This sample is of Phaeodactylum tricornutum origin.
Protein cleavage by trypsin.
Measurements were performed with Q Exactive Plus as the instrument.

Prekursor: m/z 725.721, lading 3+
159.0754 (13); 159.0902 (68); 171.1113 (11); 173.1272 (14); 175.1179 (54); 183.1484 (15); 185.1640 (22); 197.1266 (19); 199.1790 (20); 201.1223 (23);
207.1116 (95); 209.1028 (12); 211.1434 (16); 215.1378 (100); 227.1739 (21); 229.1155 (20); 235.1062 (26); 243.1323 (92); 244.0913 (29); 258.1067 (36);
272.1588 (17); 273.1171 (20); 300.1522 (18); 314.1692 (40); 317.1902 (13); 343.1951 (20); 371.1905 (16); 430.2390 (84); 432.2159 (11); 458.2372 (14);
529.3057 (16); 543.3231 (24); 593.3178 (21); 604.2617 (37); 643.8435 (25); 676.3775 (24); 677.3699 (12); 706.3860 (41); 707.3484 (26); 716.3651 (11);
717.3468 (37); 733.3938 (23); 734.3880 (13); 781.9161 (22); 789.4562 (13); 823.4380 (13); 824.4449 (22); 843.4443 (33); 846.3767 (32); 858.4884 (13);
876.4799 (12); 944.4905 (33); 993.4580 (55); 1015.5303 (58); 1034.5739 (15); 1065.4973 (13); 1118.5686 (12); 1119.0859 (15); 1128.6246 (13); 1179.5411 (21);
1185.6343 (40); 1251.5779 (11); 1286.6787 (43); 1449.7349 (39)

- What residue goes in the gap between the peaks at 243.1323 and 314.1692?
  Gap of 71.0369 observed, consistent with residue mass 71.0371 for alanine (A).

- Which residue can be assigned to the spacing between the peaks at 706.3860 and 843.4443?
  Subtraction gives 137.0583, which matches the residue mass of histidine (H) (137.0589).

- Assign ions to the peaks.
  y1 at 175.1179, y4 at 430.2390, y5 at 543.3231, y6 at 706.3860, y7 at 843.4443, y8 at 944.4905, y9 at 1015.5303, y11 at 1185.6343, y11++ at 593.3178, y12 at 1286.6787, y12++ at 643.8435, y13 at 1449.7349, y14++ at 781.9161, b2 at 243.1323, b3 at 314.1692, y4-NH3++ at 207.1116, y13-H2O++ at 716.3651, a2 at 215.1378, internal TG at 159.0754, internal GI at 171.1113, internal IP-CO at 183.1484, internal LL-CO at 199.1790, internal DL-CO at 201.1223, internal IP at 211.1434, internal LL at 227.1739, internal DL at 229.1155, internal AAD at 258.1067, internal TGI at 272.1588, internal ADL at 300.1522, internal TGIA at 343.1951, internal AADL at 371.1905

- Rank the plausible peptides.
  1. LEAADLLYTGIATHYIPSAR 99%